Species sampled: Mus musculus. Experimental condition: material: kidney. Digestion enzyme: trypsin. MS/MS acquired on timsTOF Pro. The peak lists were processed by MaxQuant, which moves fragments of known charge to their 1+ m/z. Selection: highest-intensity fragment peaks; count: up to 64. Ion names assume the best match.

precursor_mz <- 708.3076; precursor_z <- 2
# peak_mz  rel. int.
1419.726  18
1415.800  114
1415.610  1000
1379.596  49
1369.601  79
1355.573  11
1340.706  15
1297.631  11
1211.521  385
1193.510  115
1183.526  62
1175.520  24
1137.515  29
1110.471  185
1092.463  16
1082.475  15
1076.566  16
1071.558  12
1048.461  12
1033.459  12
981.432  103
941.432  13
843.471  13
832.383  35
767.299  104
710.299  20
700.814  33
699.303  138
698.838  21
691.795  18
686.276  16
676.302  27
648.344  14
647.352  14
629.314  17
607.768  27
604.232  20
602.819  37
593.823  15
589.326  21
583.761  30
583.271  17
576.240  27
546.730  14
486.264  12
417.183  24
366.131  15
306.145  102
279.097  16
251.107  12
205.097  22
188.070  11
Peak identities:
1415.610,prec
1211.521,b9
1110.471,b8
699.303,prec-H2O++
1193.510,b9-H2O
767.299,b6
981.432,b7
306.145,y2
1183.526,a9
1137.515,y8
576.240,a5
205.097,y1
604.232,b5
279.097,b2
1092.463,b8-H2O
1082.475,a8
366.131,b3
546.730,b8-H2O++
1033.459,y7-NH3
Peptide: YDSTHYK[hydroxyisobutyryl]ETW (confidence 90%)
Modified residues: hydroxyisobutyrylation on K7
Chemical formula: C65H86N14O22
Calculated monoisotopic mass: 1414.6041 Da
Share of listed intensity explained: 75%
Backbone bonds with an ion: 7 of 9
Protein: Aldo-keto reductase family 1 member A1 (Akr1a1, Q9JII6)
Position in protein: 135-144
Cleavage: one end was not made by the enzyme